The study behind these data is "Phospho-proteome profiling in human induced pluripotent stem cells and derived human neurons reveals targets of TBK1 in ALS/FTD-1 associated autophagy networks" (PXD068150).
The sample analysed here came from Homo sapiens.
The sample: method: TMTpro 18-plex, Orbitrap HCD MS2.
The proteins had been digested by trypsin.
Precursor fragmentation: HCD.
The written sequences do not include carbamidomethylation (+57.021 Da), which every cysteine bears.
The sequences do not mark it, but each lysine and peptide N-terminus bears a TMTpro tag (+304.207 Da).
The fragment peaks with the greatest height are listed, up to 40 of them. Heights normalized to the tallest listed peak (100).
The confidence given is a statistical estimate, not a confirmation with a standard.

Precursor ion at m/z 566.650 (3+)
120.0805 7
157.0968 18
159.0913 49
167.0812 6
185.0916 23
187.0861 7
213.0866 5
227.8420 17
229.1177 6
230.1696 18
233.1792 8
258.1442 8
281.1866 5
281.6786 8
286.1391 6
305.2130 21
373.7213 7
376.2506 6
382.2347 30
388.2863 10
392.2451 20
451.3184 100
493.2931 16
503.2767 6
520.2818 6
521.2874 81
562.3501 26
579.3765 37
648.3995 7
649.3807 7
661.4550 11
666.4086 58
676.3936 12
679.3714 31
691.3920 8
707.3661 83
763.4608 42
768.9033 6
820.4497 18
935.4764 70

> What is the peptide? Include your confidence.
SEWLDPSQK
Chance of being right: 0.99
Also possible: none close

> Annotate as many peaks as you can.
- internal PS-28, 157.0968
- Imm-W, 159.0913
- internal PS-18, 167.0812
- internal PS, 185.0916
- internal DP, 213.0866
- internal LD, 229.1177
- y(2)-17^2, 281.6786
- whole tag, 305.2130
- y(4)-17^2, 373.7213
- y(4)^2, 382.2347
- b(1), 392.2451
- y(1), 451.3184
- a(2), 493.2931
- b(2)-18, 503.2767
- b(2), 521.2874
- y(2)-17, 562.3501
- y(2), 579.3765
- y(3)-18, 648.3995
- y(3)-17, 649.3807
- y(3), 666.4086
- a(3), 679.3714
- b(3), 707.3661
- y(4), 763.4608
- b(4), 820.4497
- b(5), 935.4764

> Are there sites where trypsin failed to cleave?
Missed cleavages: none.